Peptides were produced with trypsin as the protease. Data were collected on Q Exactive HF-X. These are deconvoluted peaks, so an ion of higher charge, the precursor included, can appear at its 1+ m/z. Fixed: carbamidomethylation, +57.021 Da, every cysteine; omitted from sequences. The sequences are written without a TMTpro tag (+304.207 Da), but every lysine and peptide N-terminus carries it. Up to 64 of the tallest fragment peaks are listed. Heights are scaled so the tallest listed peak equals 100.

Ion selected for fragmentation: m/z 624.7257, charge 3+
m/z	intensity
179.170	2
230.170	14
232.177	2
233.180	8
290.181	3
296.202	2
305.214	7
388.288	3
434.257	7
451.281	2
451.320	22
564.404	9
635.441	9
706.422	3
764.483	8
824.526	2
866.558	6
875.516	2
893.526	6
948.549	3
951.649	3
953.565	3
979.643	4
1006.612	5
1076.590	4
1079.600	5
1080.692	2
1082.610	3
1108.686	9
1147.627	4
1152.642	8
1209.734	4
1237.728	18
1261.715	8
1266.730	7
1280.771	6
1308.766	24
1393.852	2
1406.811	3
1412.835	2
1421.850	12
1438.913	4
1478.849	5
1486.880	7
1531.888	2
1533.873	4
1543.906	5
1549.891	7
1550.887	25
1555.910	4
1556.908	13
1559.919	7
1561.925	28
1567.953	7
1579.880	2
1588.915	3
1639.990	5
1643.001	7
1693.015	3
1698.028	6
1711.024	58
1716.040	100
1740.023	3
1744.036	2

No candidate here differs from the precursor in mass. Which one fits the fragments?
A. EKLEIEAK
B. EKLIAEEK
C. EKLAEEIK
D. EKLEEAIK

Option D.

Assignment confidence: 99%
Explained peaks:
1308.766: b6
451.320: y1
1237.728: b5
1421.850: b7
1108.686: b4
635.441: y3
564.404: y2
764.483: y4
305.214: intact tag
434.257: b1
893.526: y5
1280.771: a6
866.558: b2
1006.612: y6
979.643: b3
1438.913: y7
1209.734: a5
951.649: a3
1393.852: a7
875.516: y5-H2O
1080.692: a4